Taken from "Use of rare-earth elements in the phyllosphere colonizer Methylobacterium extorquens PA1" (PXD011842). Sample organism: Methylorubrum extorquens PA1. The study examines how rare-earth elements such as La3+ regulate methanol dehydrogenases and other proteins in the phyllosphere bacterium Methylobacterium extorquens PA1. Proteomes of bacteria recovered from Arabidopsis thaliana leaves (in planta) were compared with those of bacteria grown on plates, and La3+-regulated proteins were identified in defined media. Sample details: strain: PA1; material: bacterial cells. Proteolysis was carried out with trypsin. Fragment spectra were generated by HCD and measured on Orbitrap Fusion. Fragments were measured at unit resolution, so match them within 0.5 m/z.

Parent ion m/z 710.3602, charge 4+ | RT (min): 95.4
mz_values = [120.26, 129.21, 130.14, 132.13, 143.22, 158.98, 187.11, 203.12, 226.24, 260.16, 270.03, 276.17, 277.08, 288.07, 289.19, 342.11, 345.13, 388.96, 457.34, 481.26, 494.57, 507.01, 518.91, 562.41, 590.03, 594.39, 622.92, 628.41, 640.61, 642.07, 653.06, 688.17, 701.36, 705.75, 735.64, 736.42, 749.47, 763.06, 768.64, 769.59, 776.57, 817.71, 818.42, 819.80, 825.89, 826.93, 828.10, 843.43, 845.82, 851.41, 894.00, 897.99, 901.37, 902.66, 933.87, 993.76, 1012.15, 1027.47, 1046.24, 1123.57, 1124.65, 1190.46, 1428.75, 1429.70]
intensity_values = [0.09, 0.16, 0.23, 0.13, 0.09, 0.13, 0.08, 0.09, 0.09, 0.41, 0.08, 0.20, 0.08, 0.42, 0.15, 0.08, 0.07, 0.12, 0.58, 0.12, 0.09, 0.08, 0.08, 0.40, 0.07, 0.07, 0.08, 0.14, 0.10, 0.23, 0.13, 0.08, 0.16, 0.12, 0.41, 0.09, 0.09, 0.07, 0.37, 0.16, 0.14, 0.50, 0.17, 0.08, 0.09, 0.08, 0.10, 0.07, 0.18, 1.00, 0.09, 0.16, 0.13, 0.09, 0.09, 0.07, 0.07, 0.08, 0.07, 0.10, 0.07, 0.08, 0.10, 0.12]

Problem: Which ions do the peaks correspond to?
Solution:
851.41  y21 3+
457.34  y7 2+
817.71  y20 3+
288.07  b2
260.16  a2
735.64  y18 3+ or b12-H2O 2+
562.41  y9 2+
768.64  y19 3+
276.17  y2
897.99  b15-H2O 2+
776.57  y6
158.98  imm W
388.96  y6 2+ or b3
1123.57  y9
120.26  imm F
825.89  y13 2+
203.12  y3 2+
270.03  b2-H2O
1124.65  y9 isotope

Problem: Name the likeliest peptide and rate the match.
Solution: TWTFVANRPDWLLDPLHWQGETR [high, 99%]

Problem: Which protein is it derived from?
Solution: Helicase (KEC54_25305, A0AAX3WGI2), residues 436 to 458 (other genes whose proteins hold it: 1).

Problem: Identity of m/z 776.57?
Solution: m/z 776.57 is y6: the last 6 residues (WQGETR), charge 1+.